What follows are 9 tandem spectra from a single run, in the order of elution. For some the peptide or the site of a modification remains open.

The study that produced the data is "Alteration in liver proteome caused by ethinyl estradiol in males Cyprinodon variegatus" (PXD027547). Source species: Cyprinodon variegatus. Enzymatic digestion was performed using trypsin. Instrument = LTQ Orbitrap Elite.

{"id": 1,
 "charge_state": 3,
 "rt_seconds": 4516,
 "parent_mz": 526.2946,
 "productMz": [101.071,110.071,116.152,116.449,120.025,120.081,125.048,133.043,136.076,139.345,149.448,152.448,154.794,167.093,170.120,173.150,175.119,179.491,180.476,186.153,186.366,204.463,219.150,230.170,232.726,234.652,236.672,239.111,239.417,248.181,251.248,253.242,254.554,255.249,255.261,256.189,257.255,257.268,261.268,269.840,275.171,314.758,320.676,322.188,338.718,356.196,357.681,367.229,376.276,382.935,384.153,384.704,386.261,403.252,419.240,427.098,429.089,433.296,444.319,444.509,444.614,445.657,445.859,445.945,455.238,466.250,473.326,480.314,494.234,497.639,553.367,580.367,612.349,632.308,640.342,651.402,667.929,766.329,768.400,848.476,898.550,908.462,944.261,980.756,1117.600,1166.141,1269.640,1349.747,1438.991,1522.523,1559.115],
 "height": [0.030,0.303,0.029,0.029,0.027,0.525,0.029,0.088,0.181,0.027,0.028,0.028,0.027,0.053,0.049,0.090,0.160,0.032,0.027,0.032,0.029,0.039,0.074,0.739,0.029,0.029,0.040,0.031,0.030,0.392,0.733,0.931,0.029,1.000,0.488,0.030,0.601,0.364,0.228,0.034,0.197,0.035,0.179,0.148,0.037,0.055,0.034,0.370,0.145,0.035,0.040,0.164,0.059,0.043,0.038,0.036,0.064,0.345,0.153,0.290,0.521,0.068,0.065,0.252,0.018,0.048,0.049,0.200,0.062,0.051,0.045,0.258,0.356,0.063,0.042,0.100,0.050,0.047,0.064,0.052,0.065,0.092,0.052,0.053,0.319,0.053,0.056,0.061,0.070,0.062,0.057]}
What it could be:
1. (tmt)-HIC(cam)AGASAFGK(tmt) (prob. 99%)
Peak identities:
imm H: 110.071
imm F: 120.081
imm C(cam): 133.043
cleaved tag: 230.170
b3++: 320.676
b4++: 356.196
b1: 367.229
y1: 376.276
b5++: 384.704
y2: 433.296
b2: 480.314
y3: 580.367
a3: 612.349
b3: 640.342
y4: 651.402
b5: 768.400
y7-H2O: 848.476
b7-H2O: 908.462

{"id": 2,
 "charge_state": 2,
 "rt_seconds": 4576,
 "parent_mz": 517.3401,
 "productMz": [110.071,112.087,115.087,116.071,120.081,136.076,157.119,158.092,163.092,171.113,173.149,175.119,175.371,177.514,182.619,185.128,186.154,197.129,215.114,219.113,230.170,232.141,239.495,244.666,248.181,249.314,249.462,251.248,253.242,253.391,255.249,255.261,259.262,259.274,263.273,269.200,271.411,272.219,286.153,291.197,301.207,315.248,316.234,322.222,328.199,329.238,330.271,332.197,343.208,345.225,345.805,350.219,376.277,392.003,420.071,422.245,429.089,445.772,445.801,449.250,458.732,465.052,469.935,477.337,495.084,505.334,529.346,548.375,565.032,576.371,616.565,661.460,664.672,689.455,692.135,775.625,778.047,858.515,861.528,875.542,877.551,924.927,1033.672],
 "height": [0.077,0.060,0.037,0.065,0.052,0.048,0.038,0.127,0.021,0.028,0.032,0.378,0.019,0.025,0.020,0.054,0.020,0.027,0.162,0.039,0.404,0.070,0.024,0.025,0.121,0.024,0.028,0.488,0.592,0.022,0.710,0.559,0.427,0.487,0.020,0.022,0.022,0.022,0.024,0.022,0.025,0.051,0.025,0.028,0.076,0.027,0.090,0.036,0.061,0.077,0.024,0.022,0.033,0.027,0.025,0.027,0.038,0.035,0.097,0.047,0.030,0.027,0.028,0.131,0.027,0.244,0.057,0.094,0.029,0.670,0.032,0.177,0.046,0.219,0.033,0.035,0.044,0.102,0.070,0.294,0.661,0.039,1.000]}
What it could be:
1. K(tmt)FALLGR (prob. 35%)
2. (tmt)-KFALLGR (prob. 5%)
Same sequence; the site is what is uncertain.
Peak identities (first sequence):
imm R-NH3: 112.087
imm F: 120.081
y1-NH3: 158.092
y1: 175.119
y2-NH3: 215.114
cleaved tag: 230.170
y2: 232.141
y3-NH3: 328.199
a1: 330.271
FAL internal: 332.197
y3: 345.225
a2: 477.337
b2: 505.334
y5: 529.346
a3: 548.375
b3: 576.371
a4: 661.460
b4: 689.455
p: 1033.672

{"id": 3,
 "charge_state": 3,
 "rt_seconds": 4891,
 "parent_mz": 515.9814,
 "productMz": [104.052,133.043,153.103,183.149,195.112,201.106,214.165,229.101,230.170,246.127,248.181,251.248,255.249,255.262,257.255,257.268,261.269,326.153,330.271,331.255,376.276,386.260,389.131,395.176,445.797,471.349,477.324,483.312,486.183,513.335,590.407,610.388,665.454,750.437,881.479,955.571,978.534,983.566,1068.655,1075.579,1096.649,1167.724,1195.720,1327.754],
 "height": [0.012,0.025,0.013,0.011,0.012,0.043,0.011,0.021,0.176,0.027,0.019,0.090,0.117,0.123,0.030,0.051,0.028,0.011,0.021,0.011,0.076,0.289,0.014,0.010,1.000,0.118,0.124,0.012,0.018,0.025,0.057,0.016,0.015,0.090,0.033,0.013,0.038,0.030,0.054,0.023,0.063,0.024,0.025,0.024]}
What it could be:
1. IK(tmt)PPMC(cam)ITK(tmt) (prob. 99%)
Peak identities:
imm M: 104.052
imm C(cam): 133.043
cleaved tag: 230.170
y1: 376.276
b2: 471.349
y2: 477.324
y3: 590.407
b4: 665.454
y4: 750.437
y5: 881.479
y6: 978.534
y7: 1075.579

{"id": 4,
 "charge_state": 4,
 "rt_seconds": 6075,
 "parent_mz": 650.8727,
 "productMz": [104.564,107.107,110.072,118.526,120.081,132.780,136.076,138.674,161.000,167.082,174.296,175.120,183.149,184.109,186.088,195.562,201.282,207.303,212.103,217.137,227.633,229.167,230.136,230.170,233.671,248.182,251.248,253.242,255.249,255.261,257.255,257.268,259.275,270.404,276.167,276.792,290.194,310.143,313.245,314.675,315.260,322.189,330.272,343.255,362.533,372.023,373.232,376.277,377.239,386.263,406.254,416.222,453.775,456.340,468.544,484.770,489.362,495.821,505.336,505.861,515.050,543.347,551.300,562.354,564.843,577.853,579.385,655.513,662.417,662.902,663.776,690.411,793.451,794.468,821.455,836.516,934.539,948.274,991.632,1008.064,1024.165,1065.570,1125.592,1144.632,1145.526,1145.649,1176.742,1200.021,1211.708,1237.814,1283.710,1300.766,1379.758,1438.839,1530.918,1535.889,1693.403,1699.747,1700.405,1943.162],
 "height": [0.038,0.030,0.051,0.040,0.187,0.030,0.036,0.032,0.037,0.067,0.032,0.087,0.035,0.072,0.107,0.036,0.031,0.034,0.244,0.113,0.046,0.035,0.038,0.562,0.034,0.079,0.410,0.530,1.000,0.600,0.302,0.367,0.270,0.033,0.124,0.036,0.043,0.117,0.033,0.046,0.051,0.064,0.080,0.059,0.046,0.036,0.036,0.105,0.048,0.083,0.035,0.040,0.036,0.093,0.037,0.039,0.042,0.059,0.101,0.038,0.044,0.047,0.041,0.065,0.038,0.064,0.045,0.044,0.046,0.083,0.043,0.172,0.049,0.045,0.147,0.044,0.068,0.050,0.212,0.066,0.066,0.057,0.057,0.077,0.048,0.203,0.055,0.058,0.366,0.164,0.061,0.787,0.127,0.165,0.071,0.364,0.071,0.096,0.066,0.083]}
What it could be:
1. FK(tmt)GQMLMPNIGYGSNK(tmt)K(tmt) (prob. 99%)
Peak identities:
imm F: 120.081
imm Y: 136.076
cleaved tag: 230.170
y1: 376.277
b2: 505.336
b3: 562.354
y6++: 577.853
a4: 662.417
y8++: 662.902
b4: 690.411
b5: 821.455
b6: 934.539
y5: 991.632
b7: 1065.570
b8-H2O: 1144.632
y7: 1211.708
y9: 1438.839
y10: 1535.889

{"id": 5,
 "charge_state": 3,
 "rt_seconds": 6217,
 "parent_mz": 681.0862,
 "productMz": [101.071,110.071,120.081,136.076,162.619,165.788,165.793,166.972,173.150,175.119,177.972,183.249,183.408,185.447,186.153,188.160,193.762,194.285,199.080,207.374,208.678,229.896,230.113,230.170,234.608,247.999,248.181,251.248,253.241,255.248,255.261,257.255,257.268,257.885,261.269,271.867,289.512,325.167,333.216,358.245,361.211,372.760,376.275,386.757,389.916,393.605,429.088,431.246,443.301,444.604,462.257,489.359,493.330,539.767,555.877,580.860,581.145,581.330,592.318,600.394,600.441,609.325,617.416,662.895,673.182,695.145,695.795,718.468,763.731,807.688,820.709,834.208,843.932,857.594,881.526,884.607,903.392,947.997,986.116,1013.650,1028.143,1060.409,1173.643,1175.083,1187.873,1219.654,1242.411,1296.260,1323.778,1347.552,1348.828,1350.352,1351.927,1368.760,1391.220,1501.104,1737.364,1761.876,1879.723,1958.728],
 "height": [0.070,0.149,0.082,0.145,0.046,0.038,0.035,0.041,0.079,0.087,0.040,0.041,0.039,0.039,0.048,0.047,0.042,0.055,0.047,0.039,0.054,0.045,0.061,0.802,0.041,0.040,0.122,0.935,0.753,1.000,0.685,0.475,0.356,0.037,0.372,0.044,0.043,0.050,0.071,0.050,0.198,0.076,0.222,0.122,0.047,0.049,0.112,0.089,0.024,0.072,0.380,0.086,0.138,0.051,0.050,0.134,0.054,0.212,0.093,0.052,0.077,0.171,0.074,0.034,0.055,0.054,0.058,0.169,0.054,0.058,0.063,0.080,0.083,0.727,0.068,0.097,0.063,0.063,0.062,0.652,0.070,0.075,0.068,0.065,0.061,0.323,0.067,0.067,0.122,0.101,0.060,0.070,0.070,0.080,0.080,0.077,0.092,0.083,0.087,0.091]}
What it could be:
1. (tmt)-K(tmt)QGIQFYTQIK(tmt) (prob. 90%)
Peak identities:
imm Q: 101.071
imm F: 120.081
imm Y: 136.076
cleaved tag: 230.170
b2++: 358.245
y1: 376.275
b3++: 386.757
b4++: 443.301
y2: 489.359
b6++: 580.860
y3-NH3: 600.394
y3: 617.416
y4: 718.468
y5: 881.526
b5: 1013.650
b7: 1323.778

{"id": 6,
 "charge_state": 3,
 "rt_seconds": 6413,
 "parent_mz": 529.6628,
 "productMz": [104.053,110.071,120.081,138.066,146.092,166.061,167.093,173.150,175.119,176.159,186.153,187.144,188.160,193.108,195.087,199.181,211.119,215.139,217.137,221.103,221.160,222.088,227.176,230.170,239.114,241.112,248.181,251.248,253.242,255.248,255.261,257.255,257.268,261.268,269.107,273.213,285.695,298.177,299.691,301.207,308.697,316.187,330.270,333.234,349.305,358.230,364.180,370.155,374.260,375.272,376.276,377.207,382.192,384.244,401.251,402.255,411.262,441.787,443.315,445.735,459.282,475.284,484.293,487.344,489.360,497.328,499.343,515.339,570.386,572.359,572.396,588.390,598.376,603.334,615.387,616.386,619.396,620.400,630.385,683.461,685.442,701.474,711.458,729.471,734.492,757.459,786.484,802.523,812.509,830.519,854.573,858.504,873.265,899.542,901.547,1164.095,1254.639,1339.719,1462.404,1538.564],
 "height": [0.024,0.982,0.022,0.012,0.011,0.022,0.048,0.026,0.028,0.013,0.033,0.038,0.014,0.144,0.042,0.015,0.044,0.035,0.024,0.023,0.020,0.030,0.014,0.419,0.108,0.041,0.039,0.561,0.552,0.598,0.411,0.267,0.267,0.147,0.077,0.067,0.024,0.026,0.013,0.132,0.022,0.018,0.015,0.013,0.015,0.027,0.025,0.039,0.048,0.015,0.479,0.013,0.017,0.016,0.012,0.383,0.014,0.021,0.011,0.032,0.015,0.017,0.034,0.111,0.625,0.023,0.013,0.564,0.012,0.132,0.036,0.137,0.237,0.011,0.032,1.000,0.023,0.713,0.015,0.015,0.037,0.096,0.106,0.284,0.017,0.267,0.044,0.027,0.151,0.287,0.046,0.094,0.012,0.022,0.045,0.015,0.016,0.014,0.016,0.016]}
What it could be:
1. (tmt)-ATLTITHMLK(tmt) (prob. 99%)
Peak identities:
imm M: 104.053
imm H: 110.071
TL-CO internal: 187.144
TH-CO internal: 211.119
TL internal: 215.139
TH-H2O internal: 221.103
cleaved tag: 230.170
TH internal: 239.114
HM-CO internal: 241.112
HM internal: 269.107
a1: 273.213
TLT-H2O internal: 298.177
b1: 301.207
TLT internal: 316.187
THM internal: 370.155
a2: 374.260
y1: 376.276
HML internal: 382.192
b2-H2O: 384.244
b2: 402.255
b7-H2O++: 475.284
b7++: 484.293
a3: 487.344
y2: 489.360
b3-H2O: 497.328
b3: 515.339
a4: 588.390
b4-H2O: 598.376
b4: 616.386
y3: 620.400
a5: 701.474
b5-H2O: 711.458
b5: 729.471
y4: 757.459
a6: 802.523
b6-H2O: 812.509
b6: 830.519
y5: 858.504

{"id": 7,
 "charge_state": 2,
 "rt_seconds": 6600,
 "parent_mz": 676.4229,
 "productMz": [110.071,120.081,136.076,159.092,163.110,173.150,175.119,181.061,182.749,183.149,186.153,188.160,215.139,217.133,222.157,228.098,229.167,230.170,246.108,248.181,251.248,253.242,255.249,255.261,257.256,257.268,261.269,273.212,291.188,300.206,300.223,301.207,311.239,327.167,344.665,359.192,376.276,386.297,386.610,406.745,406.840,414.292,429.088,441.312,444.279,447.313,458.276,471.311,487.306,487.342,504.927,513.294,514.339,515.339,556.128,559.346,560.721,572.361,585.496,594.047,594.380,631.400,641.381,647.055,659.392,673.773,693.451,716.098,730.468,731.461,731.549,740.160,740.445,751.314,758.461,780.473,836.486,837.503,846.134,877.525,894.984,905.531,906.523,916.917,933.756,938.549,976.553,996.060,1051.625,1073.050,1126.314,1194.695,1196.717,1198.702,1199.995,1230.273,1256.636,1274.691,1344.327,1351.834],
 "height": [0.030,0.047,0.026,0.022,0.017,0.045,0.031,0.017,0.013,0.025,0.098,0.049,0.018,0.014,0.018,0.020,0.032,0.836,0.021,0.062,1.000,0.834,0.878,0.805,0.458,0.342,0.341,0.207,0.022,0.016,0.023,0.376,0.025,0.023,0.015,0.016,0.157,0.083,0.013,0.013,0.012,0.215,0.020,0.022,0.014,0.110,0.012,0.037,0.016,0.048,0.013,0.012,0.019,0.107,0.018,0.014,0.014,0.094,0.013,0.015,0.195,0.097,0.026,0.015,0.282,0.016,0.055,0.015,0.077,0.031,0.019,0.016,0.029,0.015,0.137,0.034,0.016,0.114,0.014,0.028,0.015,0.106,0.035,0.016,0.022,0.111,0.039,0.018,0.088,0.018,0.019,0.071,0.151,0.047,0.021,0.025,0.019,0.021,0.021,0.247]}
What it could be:
1. (tmt)-ALTGSVFAK(tmt) (prob. 99%)
Peak identities:
imm F: 120.081
TGS-H2O internal: 228.098
cleaved tag: 230.170
TGS internal: 246.108
a1: 273.212
b1: 301.207
LTGS internal: 359.192
y1: 376.276
a2: 386.297
b2: 414.292
y2: 447.313
a3: 487.342
b3: 515.339
b4: 572.361
y3: 594.380
a5: 631.400
b5-H2O: 641.381
b5: 659.392
y4: 693.451
a6: 730.468
b6-H2O: 740.445
b6: 758.461
y6: 837.503
b7: 905.531
y7: 938.549
y8: 1051.625
p: 1351.834

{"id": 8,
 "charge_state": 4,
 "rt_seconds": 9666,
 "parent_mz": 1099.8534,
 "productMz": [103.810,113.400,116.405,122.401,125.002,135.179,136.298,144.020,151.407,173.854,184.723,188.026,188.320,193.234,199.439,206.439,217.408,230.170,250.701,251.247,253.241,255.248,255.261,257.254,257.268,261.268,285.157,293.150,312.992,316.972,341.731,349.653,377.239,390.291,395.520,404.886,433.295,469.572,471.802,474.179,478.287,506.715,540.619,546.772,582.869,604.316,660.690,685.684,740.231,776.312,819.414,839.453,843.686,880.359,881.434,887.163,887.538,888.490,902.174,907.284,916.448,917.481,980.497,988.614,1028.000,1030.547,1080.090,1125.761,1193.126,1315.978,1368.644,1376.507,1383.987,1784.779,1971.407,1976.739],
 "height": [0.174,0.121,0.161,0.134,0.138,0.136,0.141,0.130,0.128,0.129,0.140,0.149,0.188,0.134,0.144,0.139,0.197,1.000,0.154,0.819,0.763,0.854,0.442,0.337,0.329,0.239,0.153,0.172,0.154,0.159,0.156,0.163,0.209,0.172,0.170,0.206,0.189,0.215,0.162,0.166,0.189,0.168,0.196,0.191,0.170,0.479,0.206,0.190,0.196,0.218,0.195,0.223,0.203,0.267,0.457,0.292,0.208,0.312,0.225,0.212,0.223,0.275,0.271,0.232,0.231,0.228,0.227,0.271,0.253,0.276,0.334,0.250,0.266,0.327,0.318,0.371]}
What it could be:
1. (tmt)-FTYPTRPDIQVLN(deam)GLNVSVK(tmt)PGQTLAFVGSSGC(cam)GK(tmt) (prob. 85%)
Peak identities:
cleaved tag: 230.170
b1: 377.239
y2: 433.295
b2: 478.287
b8++: 604.316
b5: 839.453
y7: 881.434
b13++: 888.490
y8: 980.497
b16++: 1030.547
b17++: 1080.090

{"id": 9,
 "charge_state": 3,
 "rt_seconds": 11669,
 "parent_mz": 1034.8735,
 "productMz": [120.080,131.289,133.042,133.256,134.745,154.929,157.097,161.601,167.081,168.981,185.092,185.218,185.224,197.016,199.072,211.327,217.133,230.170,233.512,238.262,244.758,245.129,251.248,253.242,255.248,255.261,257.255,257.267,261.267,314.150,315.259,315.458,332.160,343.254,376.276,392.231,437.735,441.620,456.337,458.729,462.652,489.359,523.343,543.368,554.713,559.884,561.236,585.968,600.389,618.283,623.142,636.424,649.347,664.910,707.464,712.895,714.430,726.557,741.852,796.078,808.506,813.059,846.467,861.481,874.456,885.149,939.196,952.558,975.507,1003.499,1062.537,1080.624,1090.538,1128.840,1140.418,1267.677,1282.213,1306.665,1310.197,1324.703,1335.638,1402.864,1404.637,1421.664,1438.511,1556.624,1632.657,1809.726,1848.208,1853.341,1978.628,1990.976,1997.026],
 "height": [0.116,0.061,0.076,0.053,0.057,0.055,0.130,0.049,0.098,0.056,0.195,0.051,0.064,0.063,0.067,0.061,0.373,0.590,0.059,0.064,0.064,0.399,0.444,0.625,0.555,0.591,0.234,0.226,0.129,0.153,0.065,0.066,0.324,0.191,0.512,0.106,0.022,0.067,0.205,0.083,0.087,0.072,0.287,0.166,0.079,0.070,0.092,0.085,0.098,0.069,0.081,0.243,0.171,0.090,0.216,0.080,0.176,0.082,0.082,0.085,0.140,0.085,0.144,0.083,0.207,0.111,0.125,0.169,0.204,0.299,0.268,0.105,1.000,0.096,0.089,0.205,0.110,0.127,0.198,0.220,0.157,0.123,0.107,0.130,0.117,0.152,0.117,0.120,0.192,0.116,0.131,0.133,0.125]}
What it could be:
1. (tmt)-LISGNC(cam)ESPFSPFLGPSMSGTALFK(tmt) (prob. 99%)
Peak identities:
imm F: 120.080
imm C(cam): 133.042
cleaved tag: 230.170
SPF-H2O internal: 314.150
a1: 315.259
SPF internal: 332.160
b1: 343.254
y1: 376.276
b2: 456.337
y2: 523.343
b3: 543.368
b4: 600.389
y3: 636.424
y4: 707.464
b5: 714.430
y5: 808.506
a6: 846.467
b6: 874.456
y7: 952.558
a7: 975.507
b7: 1003.499
a8: 1062.537
b8: 1090.538
y10: 1267.677
y11: 1324.703
b11-NH3: 1404.637
b11: 1421.664